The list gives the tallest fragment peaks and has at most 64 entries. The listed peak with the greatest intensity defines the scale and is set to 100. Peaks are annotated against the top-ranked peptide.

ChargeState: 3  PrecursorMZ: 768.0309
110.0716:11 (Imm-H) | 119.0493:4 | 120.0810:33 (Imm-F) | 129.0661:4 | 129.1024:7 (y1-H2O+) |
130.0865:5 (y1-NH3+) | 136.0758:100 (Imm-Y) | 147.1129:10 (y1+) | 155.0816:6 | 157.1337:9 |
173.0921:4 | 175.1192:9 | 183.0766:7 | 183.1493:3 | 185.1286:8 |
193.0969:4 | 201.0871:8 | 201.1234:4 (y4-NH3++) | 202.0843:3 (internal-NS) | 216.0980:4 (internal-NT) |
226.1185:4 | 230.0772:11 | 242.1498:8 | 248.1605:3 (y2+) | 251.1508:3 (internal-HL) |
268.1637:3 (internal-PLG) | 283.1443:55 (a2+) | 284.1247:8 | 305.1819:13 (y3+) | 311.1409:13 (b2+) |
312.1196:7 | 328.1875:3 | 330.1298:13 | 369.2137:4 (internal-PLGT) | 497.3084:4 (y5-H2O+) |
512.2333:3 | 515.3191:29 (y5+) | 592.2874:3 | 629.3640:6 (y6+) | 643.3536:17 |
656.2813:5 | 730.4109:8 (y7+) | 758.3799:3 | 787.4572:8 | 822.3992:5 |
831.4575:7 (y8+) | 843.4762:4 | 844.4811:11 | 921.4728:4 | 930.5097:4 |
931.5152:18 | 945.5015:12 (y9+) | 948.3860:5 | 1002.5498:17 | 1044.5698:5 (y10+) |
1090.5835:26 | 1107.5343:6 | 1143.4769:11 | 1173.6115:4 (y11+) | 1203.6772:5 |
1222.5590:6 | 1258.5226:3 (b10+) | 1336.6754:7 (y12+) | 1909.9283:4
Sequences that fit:
1. YFNSGM(+15.99)HLYEVNTTNPLGTK, 0.99
Formula: C102H152N26O33S
Calculated monoisotopic mass: 2301.0736 Da
Backbone bonds with an ion: 12 of 19

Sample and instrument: The study's record names Spodoptera frugiperda and Trichoplusia ni. Experimental condition: strain: Sf21; material: cells; extract: tryptic peptides, high pH reversed-phase prefractionated; method: MaxQuant Andromeda peak list, HCD FTMS. The enzyme used for digestion was trypsin. Fragment m/z values are singly charged equivalents where a charge could be assigned, and as recorded otherwise.